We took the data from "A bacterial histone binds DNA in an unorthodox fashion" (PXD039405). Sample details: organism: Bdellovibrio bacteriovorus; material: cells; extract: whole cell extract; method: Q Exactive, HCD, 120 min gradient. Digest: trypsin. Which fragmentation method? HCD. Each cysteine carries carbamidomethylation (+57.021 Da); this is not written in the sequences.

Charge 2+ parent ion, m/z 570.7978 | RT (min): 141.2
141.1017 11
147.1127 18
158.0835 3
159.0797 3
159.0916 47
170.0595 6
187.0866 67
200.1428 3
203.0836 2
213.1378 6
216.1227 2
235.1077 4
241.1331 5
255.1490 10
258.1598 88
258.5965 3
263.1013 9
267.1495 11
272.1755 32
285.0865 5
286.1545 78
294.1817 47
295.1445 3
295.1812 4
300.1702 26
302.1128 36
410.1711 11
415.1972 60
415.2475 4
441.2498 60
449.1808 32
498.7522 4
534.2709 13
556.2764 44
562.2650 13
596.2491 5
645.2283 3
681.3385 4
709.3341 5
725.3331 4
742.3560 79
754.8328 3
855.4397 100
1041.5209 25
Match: VWIWDFFK, probability 99%
Monoisotopic mass: 1139.5804 Da; Matched intensity: 83%; Bond coverage: 7 of 7; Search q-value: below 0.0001; Stretches of unproven order: none
Peaks accounted for:
147.1127	y1
294.1817	y2
441.2498	y3
556.2764	y4
742.3560	y5
855.4397	y6
1041.5209	y7
286.1545	b2
725.3331	y5-17
258.1598	a2
235.1077	internal DF-28
263.1013	internal DF
267.1495	internal FF-28
272.1755	internal WI-28
295.1445	internal FF
300.1702	internal WI
302.1128	internal WD
410.1711	internal DFF
415.1972	internal IWD
449.1808	internal WDF
562.2650	internal IWDF
596.2491	internal WDFF
159.0916	imm W